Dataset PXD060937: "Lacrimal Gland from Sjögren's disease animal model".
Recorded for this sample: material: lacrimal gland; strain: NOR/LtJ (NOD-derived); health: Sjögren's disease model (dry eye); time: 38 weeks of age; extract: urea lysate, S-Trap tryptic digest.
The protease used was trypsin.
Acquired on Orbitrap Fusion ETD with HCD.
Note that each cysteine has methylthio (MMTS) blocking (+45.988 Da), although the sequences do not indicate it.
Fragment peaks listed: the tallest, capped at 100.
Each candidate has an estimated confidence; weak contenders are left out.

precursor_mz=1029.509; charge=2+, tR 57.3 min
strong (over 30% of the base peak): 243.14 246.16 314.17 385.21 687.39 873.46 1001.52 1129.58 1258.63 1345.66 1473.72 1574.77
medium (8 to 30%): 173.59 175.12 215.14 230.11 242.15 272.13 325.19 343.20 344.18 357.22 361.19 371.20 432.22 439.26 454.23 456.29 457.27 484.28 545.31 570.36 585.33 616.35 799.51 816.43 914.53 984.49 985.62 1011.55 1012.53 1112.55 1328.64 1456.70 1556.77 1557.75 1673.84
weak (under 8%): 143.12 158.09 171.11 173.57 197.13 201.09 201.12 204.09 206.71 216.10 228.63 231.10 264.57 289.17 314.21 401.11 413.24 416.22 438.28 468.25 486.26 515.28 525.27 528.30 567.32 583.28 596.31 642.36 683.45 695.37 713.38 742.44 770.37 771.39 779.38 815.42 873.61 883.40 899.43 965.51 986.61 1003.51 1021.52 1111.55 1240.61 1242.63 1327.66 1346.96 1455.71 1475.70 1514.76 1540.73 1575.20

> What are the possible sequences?
LEAAVTQSEQQGEAALADAR
Certainty: secure

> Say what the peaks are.
158.09 y1-NH3, 175.12 y1, 201.09 internal EA, 201.12 internal VT, 215.14 a2, 216.10 internal QS, 230.11 internal TQ, 242.15 internal AAV, 243.14 b2, 246.16 y2, 272.13 internal EAA, 314.17 b3, 343.20 internal AAVT, 357.22 a4, 361.19 y3, 371.20 internal EAAV, 385.21 b4, 416.22 internal VTQS, 432.22 y4, 456.29 a5, 484.28 b5, 545.31 y5, 567.32 b6-H2O, 585.33 b6, 616.35 y6, 687.39 y7, 695.37 b7-H2O, 713.38 b7, 779.38 y15-NH3++, 816.43 y8, 873.46 y9, 899.43 y18-H2O++, 984.49 y10-NH3, 1001.52 y10, 1111.55 y11-H2O, 1112.55 y11-NH3, 1129.58 y11, 1240.61 y12-H2O, 1242.63 b12, 1258.63 y12, 1327.66 y13-H2O, 1328.64 y13-NH3, 1345.66 y13, 1455.71 y14-H2O, 1456.70 y14-NH3, 1473.72 y14, 1556.77 y15-H2O, 1557.75 y15-NH3, 1574.77 y15, 1673.84 y16